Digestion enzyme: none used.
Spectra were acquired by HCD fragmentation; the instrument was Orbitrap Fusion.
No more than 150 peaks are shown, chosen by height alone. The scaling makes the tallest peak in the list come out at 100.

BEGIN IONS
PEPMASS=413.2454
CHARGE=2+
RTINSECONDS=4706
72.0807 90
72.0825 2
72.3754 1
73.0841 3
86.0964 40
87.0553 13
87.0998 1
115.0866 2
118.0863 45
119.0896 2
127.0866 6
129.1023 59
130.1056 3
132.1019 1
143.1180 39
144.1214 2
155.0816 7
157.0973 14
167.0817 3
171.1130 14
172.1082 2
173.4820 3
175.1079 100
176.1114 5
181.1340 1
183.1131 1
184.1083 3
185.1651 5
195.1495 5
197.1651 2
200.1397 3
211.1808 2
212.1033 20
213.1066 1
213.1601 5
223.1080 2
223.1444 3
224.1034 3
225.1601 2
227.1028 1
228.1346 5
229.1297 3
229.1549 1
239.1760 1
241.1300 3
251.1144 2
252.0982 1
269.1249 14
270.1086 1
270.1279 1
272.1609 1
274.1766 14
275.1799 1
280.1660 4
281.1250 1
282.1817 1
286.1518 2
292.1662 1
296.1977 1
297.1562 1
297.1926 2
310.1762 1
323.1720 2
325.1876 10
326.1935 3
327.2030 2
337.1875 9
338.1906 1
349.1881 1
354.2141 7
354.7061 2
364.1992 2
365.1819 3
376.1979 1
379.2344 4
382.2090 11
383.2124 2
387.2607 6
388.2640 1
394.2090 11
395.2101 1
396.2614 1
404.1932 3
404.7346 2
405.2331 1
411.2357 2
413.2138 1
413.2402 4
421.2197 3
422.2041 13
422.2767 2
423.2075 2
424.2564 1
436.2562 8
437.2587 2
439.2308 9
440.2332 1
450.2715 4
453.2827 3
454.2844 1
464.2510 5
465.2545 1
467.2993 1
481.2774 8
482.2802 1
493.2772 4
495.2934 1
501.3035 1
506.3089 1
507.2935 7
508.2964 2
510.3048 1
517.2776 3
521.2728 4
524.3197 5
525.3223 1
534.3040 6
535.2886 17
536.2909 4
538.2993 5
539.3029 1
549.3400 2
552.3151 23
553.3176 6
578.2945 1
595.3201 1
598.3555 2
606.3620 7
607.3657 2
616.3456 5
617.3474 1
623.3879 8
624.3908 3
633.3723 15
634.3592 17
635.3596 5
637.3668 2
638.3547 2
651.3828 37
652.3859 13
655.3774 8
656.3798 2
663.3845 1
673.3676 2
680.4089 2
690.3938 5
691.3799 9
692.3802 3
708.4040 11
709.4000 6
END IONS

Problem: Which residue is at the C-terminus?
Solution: Valine, written V.

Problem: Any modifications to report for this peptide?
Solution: No.

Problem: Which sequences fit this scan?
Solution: GLGPNLVGV
How sure: very strong, 99%

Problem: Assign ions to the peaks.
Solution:
  118.0863 y1 +V
  175.1079 y2 +G
  274.1766 y3 +V
  387.2607 y4 +L
  501.3035 y5 +N
  598.3555 y6 +P
  655.3774 y7 +G
  171.1130 b2 +GL
  228.1346 b3 +G
  325.1876 b4 +P
  439.2308 b5 +N
  552.3151 b6 +L
  651.3828 b7 +V
  708.4040 b8 +G
  157.0973 y2-H2O
  638.3547 y7-NH3
  421.2197 b5-H2O
  422.2041 b5-NH3
  534.3040 b6-H2O
  535.2886 b6-NH3
  633.3723 b7-H2O
  634.3592 b7-NH3
  690.3938 b8-H2O
  691.3799 b8-NH3
  143.1180 a2
  200.1397 a3
  297.1926 a4
  411.2357 a5
  524.3197 a6
  623.3879 a7
  680.4089 a8
  404.7346 parent-NH3++
  127.0866 internal GP-CO
  155.0816 internal GP
  184.1083 internal PN-CO
  185.1651 internal LV-CO
  212.1033 internal PN
  213.1601 internal LV
  269.1249 internal GPN
  327.2030 internal NLV
  382.2090 internal LGPN
  424.2564 internal PNLV
  481.2774 internal PNLVG
  72.0807 imm. V
  86.0964 imm. L/I
  87.0553 imm. N
  73.0841 imm. V isotope
  87.0998 imm. L/I isotope
  119.0896 y1 isotope
  144.1214 a2 isotope
  176.1114 y2 isotope
  213.1066 internal PN isotope
  270.1279 internal GPN isotope
  275.1799 y3 isotope
  326.1935 b4 isotope
  383.2124 internal LGPN isotope
  388.2640 y4 isotope
  405.2331 parent-NH3++ isotope
  423.2075 b5-NH3 isotope
  440.2332 b5 isotope
  482.2802 internal PNLVG isotope
  525.3223 a6 isotope
  536.2909 b6-NH3 isotope
  553.3176 b6 isotope
  624.3908 a7 isotope
  635.3596 b7-NH3 isotope
  652.3859 b7 isotope
  656.3798 y7 isotope
  692.3802 b8-NH3 isotope

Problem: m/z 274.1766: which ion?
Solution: m/z: 274.1766 | Ion: y3 | Description: the last 3 residues (VGV), charge 1+

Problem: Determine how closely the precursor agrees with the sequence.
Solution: The deviation from the calculated m/z of 413.2451 is +0.8 ppm.